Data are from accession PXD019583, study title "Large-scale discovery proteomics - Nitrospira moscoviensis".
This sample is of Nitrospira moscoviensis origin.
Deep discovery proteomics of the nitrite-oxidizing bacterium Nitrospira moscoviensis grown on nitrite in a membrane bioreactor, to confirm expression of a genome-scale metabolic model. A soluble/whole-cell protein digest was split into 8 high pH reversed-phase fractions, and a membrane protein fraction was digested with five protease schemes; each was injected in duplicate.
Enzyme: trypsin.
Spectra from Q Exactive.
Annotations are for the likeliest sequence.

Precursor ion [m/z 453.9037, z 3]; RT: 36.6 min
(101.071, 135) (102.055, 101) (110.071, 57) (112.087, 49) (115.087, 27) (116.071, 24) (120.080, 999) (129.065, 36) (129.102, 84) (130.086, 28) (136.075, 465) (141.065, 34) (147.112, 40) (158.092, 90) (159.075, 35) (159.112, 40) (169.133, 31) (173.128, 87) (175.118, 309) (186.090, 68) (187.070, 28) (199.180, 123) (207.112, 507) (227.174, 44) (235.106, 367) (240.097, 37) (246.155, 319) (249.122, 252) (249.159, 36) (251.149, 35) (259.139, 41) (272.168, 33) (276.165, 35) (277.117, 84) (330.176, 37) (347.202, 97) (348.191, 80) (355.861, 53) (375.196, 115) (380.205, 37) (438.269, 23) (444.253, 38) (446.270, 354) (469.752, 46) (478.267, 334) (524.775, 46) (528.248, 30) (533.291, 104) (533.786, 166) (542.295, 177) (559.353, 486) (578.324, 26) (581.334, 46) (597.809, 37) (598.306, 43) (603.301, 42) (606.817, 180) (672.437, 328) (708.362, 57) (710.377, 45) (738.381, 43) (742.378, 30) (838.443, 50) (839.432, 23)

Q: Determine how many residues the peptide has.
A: Length: 11 residues.

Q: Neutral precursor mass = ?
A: Using (m/z − 1.00728) × 3, the mass is 1358.689 Da.

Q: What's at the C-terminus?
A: Arginine (R)

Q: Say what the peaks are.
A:
ion	m/z
y(1) +R	175.12
y(2) +A	246.16
y(3) +E	375.20
y(5) +ID	603.30
y(6)++ +R	380.21
y(8)++ +PV	478.27
y(9)++ +Q	542.30
y(10)++ +E	606.82
b(2) +FE	277.12
y(1)-NH3	158.09
y(6)-NH3	742.38
y(8)-NH3++	469.75
y(9)-H2O++	533.29
y(9)-NH3++	533.79
y(10)-H2O++	597.81
y(10)-NH3++	598.31
a(2)	249.12
internal PVRID	581.33
internal PVRIDE	710.38
immonium Q	101.07
immonium E	102.06
immonium R-NH3	112.09
immonium F	120.08

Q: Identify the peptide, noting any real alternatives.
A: FEQPVRIDEAR (confidence 0.99)
Likely co-fragmented peptide: AYIIVATR (2+, m/z 453.77): b(2) 235.11, y(2) 276.17, y(3) 347.20, b(3) 348.19, y(4) 446.27, y(5) 559.35, y(6) 672.44